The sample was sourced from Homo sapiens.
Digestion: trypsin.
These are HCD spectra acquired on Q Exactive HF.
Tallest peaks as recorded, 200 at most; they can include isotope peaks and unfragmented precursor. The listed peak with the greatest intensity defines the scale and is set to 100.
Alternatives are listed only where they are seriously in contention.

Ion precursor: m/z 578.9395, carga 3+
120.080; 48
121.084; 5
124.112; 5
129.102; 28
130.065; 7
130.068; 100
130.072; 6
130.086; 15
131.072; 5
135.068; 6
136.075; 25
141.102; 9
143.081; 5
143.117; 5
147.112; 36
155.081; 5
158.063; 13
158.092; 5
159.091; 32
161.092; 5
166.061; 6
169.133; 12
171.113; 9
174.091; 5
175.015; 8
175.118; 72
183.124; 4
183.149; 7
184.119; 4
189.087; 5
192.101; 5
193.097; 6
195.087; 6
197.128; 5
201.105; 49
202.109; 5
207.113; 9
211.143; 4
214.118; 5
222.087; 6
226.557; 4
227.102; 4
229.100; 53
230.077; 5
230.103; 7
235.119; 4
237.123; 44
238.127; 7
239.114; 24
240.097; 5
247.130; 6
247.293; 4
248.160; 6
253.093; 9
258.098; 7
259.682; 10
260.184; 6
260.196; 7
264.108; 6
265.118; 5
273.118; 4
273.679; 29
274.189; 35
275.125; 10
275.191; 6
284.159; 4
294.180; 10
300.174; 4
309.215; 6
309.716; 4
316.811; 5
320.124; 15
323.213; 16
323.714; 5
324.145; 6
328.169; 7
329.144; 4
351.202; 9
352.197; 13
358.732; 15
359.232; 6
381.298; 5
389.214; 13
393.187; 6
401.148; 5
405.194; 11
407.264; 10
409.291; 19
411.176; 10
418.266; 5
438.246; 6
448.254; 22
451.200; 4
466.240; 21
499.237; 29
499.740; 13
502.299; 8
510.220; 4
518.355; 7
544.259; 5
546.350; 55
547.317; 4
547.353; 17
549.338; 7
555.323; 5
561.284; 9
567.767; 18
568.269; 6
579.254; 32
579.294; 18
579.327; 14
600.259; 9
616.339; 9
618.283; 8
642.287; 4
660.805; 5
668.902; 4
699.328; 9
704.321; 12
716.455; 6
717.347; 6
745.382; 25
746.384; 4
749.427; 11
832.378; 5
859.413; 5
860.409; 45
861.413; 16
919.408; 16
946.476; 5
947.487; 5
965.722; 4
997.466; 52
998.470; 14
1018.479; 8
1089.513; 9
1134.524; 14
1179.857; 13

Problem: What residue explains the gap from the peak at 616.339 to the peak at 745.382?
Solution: For a gap of 129.043, the match is glutamate (E), with residue mass 129.043.

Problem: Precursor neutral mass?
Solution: Neutral mass: 1733.797 Da; formula: (m/z − 1.00728) × 3.

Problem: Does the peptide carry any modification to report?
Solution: Yes. Modification list: an acetaldehyde adduct on the N-terminus.

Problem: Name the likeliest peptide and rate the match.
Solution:
  (+26)-MAVSWHHDENLVDR, 90%

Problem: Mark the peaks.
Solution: a1 = 130.068, a1 iso1 = 131.072, b1 = 158.063, y1-NH3 = 158.092, imm W = 159.091, y1 = 175.118, a2 = 201.105, a2 iso1 = 202.109, b2 = 229.100, b2 iso1 = 230.103, y2-NH3 = 273.118, a3 = 300.174, b3 = 328.169, y3 = 389.214, internal-SWH = 411.176, y8++ = 499.237, y8++ iso1 = 499.740, y4 = 502.299, y9++ = 567.767, y9++ iso1 = 568.269, y5 = 616.339, y10++ = 660.805, y11++ = 704.321, y6 = 745.382, y6 iso1 = 746.384, y7 = 860.409, y7 iso1 = 861.413, y8 = 997.466, y8 iso1 = 998.470, y9 = 1134.524

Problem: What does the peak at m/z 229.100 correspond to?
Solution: m/z 229.100 is b2: the first 2 residues (MA), charge 1+.

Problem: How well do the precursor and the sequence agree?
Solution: Calculated m/z: 578.9387; error: +1.3 ppm.

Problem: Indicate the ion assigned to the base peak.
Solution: Peak m/z 130.068 -> a1: the first residue (M), charge 1+, minus CO.